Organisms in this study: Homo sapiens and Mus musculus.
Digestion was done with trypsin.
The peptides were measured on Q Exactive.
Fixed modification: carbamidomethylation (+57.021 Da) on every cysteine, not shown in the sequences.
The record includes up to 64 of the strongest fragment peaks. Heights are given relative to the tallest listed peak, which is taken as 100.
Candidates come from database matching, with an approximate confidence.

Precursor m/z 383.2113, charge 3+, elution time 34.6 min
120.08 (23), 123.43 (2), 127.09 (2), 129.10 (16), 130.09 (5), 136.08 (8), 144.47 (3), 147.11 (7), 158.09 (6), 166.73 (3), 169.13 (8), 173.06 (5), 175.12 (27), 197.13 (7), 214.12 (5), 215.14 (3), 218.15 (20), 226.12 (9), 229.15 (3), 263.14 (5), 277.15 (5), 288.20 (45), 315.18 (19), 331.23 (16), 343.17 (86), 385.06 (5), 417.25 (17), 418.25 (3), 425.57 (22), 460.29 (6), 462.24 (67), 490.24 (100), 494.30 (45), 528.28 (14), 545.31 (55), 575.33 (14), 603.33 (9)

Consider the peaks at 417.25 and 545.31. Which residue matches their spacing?
gap=128.06; residue=glutamine (Q); residue mass=128.06

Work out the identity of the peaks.
mz,ion
175.12,y(1) +R
288.20,y(2) +I
417.25,y(3) +E
545.31,y(4) +Q
343.17,b(3) +RGE
490.24,b(4) +F
603.33,b(5) +I
158.09,y(1)-NH3
528.28,y(4)-NH3
315.18,a(3)
462.24,a(4)
575.33,a(5)

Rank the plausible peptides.
* RGEFIQEIR - 99%